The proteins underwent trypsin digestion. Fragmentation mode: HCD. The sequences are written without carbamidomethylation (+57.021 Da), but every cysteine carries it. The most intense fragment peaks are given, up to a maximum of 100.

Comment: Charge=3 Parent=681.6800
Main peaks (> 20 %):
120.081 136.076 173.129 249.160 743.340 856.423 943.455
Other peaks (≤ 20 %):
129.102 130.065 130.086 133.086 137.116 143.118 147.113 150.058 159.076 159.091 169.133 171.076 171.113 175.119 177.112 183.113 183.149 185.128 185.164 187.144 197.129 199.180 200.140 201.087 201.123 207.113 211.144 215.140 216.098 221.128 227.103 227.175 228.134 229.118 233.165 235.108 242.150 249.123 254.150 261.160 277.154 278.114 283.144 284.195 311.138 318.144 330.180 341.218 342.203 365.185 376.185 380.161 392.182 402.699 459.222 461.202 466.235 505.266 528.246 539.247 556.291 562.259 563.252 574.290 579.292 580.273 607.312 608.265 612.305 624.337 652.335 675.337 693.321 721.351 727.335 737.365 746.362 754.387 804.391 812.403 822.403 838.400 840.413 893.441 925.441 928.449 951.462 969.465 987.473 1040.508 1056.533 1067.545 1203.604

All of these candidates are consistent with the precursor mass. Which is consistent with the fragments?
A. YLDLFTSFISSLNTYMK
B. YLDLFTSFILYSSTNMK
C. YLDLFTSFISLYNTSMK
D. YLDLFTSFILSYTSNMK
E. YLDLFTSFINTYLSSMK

It is C, YLDLFTSFISLYNTSMK.

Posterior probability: 99%
Fragment ions:
120.081,imm F
129.102,y1-H2O
130.086,y1-NH3
136.076,imm Y
147.113,y1
173.129,int(IS-CO)
183.113,int(IS-H2O)
201.123,int(IS)
207.113,int(SF-CO)
216.098,int(NT)
221.128,int(FT-CO)
229.118,int(LD)
233.165,int(LF-CO)
235.108,int(SF)
249.123,int(FT)
249.160,a2
261.160,int(LF)
277.154,b2
278.114,int(YN)
342.203,int(LDL)
365.185,y3
376.185,int(DLF)
392.182,b3
466.235,y4
505.266,b4
563.252,y5-NH3
580.273,y5
624.337,a5
652.335,b5
743.340,y6
822.403,b7-H2O
840.413,b7
856.423,y7
925.441,y8-H2O
943.455,y8
969.465,b8-H2O
987.473,b8
1056.533,y9
1203.604,y10